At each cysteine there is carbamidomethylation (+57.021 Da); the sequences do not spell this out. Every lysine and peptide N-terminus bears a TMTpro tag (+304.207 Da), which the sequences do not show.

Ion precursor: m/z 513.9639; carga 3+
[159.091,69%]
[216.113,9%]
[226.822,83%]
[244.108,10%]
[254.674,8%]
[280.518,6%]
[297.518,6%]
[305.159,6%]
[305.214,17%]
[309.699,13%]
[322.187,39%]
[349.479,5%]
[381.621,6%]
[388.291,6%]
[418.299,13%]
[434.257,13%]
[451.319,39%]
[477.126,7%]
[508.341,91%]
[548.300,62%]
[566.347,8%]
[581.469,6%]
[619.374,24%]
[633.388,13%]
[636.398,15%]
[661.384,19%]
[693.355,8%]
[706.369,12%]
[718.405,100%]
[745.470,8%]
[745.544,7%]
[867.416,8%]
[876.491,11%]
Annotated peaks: 159.091 (imm W); 216.113 (internal GW-CO); 244.108 (internal GW); 254.674 (y2++); 305.214 (whole tag); 434.257 (b1+); 451.319 (y1+); 508.341 (y2+); 548.300 (b2+); 619.374 (y3-NH3+); 633.388 (a3+); 636.398 (y3+); 661.384 (b3+); 718.405 (b4+)
Possible sequences:
  ENLGWQGK, high
Theoretical neutral mass: 1538.8702 Da
Protein match: Uncharacterized protein (Bd2846, Q6MJD3)
Species: Bdellovibrio bacteriovorus
Observed mass: 1538.870 Da

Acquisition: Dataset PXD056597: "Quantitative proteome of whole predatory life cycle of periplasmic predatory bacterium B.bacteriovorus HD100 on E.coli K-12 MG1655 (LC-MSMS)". The sample was prepared from Bdellovibrio bacteriovorus HD100. The sample: strain: HD100 and K-12 MG1655; material: cell pellet; genotype: wild type; medium: Ca/HEPES buffer. Protease: trypsin. The spectra were recorded on Orbitrap Fusion Lumos.